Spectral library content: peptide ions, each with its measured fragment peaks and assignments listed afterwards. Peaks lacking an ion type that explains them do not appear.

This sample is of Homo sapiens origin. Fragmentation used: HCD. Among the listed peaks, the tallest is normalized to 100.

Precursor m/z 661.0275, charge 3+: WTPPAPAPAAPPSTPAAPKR
159.09,"17" "imm(W)"
175.12,"50" "y1"
240.13,"32" "int APA"
266.15,"49" "int PPA"
270.12,"10" "b2-H2O"
282.14,"11" "int PPS"
311.17,"12" "int APAA"
320.20,"39" "y6^2+"
337.19,"28" "int PAPA"
400.27,"23" "y3"
408.22,"25" "int PAPAA"
434.24,"45" "int PPAPA"
462.77,"17" "y9^2+"
471.30,"16" "y4"
511.29,"100" "y10^2+"
542.34,"20" "y5"
639.39,"87" "y6"
740.44,"22" "y7"
827.48,"23" "y8"
847.47,"47" "y18^2+"
924.53,"60" "y9"
1021.59,"38" "y10"
1260.71,"14" "y13"
Confidence: 0.99

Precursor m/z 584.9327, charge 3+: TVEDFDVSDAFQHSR
120.08,"21" "imm(F)"
173.13,"100" "a2"
175.12,"6" "y1"
183.11,"2" "b2-H2O"
187.11,"2" "int VS"
201.12,"25" "b2"
227.07,"4" "int ED-H2O"
229.12,"2" "int VE"
235.11,"8" "int DF-CO"
245.08,"9" "int ED"
262.15,"8" "y2"
263.10,"10" "int DF"
378.13,"9" "int DFD"
399.21,"11" "y3"
474.22,"10" "y8^2+"
507.18,"9" "int EDFD"
523.76,"8" "y9^2+"
527.27,"9" "y4"
581.27,"6" "y10^2+"
654.80,"9" "y11^2+"
674.34,"12" "y5"
712.31,"5" "y12^2+"
712.82,"5" "y12^2+ isotope"
745.38,"16" "y6"
767.83,"10" "y13-H2O^2+"
776.83,"19" "y13^2+"
860.40,"14" "y7"
929.43,"2" "y8-H2O"
930.42,"2" "y8-NH3"
947.44,"47" "y8"
1046.50,"11" "y9"
1161.53,"9" "y10"
Confidence: 0.99

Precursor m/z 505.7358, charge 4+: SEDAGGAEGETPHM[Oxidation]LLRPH
101.07,"14" "int AG-CO"
102.06,"87" "imm(E)"
110.07,"25" "imm(H)"
129.07,"14" "int AG"
156.08,"10" "y1"
159.08,"57" "int DA-CO"
173.09,"10" "int AE-CO"
186.09,"25" "int AGG"
187.07,"50" "int DA"
189.09,"100" "a2"
199.07,"9" "b2-H2O"
201.09,"12" "int AE"
217.08,"65" "b2"
235.12,"28" "y2-H2O"
244.09,"12" "int DAG"
253.13,"33" "y2"
288.12,"7" "int GET"
301.11,"16" "int DAGG"
332.11,"47" "b3"
391.72,"8" "y6^2+"
409.23,"25" "y3"
428.25,"18" "y7-CH4SO^2+"
460.25,"45" "y7^2+"
476.78,"30" "y8-CH4SO^2+"
499.18,"29" "b6-H2O"
508.78,"96" "y8^2+"
517.19,"25" "b6"
522.32,"14" "y4"
559.30,"29" "y9^2+"
570.22,"12" "b7-H2O"
588.23,"15" "b7"
620.33,"47" "y11-CH4SO^2+"
623.82,"8" "y10^2+"
635.40,"27" "y5"
643.33,"15" "y11-H2O^2+"
652.33,"91" "y11^2+"
684.85,"21" "y12-CH4SO^2+"
707.85,"40" "y12-H2O^2+"
716.86,"40" "y12^2+"
718.43,"20" "y6-CH4SO"
752.37,"7" "y13^2+"
777.40,"15" "y15-CH4SO^2+"
780.89,"9" "y14^2+"
782.43,"24" "y6"
809.39,"20" "y15^2+"
919.49,"7" "y7"
952.55,"17" "y8-CH4SO"
1016.55,"21" "y8"
Confidence: 0.99

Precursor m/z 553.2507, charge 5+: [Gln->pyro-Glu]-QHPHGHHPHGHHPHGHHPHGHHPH
110.07,"100" "imm(H)"
156.08,"26" "y1"
195.09,"5" "int HG"
221.10,"27" "a2"
235.12,"45" "y2-H2O"
249.10,"34" "b2"
253.13,"39" "y2"
332.15,"7" "int HGH"
361.17,"5" "y6^2+"
409.69,"22" "y7^2+"
429.20,"7" "int HPHG"
461.88,"15" "y12^3+"
469.21,"4" "int HGHH"
483.21,"5" "b4"
566.26,"30" "int PHGHH"
575.26,"6" "y10^2+"
584.27,"7" "y5"
621.78,"14" "b11^2+"
648.96,"5" "b17^3+"
649.29,"10" "a6"
650.30,"10" "y17^3+"
677.29,"11" "b6"
690.30,"12" "b12^2+"
692.32,"10" "y12^2+"
786.36,"6" "a7"
791.69,"5" "b21^3+"
814.35,"13" "b7"
818.38,"7" "y7"
904.40,"6" "b16^2+"
Confidence: 0.99

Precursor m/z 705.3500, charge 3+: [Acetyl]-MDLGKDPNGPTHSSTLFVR
110.07,"32" "imm(H)"
146.06,"22" "a1"
174.06,"34" "b1"
175.12,"41" "y1"
185.09,"12" "int DP-CO"
186.12,"18" "int GK"
213.09,"14" "int DP"
289.09,"43" "b2"
374.18,"17" "a3"
402.17,"16" "b3"
414.24,"17" "int DLGK"
459.19,"7" "b4"
473.76,"28" "y8^2+"
571.63,"14" "y16^3+"
601.32,"32" "y11^2+"
609.33,"27" "y17^3+"
647.67,"33" "y18^3+"
658.35,"12" "y12^2+"
698.36,"36" "y13-NH3^2+"
699.35,"36" "parent-H2O^3+"
699.68,"56" "parent-NH3^3+"
702.32,"63" "b6"
722.42,"33" "y6"
764.39,"47" "y14^2+"
809.46,"75" "y7"
828.44,"15" "y15^2+"
848.44,"19" "y16-NH3^2+"
856.94,"100" "y16^2+"
946.51,"24" "y8"
971.00,"20" "y18^2+"
1201.63,"13" "y11"
1412.73,"16" "y13"
Confidence: 0.99